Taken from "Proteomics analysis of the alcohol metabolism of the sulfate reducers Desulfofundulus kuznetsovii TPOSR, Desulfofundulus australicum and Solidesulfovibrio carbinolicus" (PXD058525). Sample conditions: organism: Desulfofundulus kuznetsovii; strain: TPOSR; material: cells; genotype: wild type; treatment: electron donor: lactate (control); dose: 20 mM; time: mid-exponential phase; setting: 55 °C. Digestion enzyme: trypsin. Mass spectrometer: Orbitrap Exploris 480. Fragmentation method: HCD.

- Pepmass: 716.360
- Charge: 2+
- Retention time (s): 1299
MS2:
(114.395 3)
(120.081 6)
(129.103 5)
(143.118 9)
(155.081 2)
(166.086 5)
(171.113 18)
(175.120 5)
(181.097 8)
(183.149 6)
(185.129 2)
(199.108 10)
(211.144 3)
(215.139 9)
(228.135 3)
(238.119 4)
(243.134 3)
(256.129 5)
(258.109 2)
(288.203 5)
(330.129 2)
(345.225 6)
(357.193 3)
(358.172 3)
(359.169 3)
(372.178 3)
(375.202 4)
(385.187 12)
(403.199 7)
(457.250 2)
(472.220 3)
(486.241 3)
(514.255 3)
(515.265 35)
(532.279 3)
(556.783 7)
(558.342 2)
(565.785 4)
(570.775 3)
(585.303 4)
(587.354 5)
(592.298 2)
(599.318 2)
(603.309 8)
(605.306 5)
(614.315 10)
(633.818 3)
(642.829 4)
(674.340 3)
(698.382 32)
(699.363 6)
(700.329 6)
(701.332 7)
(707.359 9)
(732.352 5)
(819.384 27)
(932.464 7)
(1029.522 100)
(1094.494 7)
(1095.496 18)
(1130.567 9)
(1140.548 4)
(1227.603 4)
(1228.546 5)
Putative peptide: FGPTPISEGEEIR (very strong)
Formula: C63H98N16O22 | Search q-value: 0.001 | Protein match: Cyclophilin TM1367-like domain-containing protein (SAMN02745219_01344, A0A1M6EZX6) | Position in protein: 78-90 | Specificity: one end was not made by the enzyme
Annotated peaks: F immonium (120.081), int(GP) (155.081), int(PT-CO) (171.113), y1 (175.120), int(PT-H2O) (181.097), int(PI-CO) (183.149), int(PT) (199.108), int(PI) (211.144), int(EI-CO) (215.139), int(GPT-H2O) (238.119), int(EI) (243.134), int(GPT) (256.129), y2 (288.203), int(EEI) (372.178), a4 (375.202), b4-H2O (385.187), b4 (403.199), y9++ (515.265), y10-H2O++ (556.783), y10++ (565.785), y5-H2O (585.303), y5 (603.309), y11-H2O++ (605.306), y11++ (614.315), y12-H2O++ (633.818), y12++ (642.829), precursor-H2O++ (707.359), y6 (732.352), y7 (819.384), y8 (932.464), y9 (1029.522), y10 (1130.567)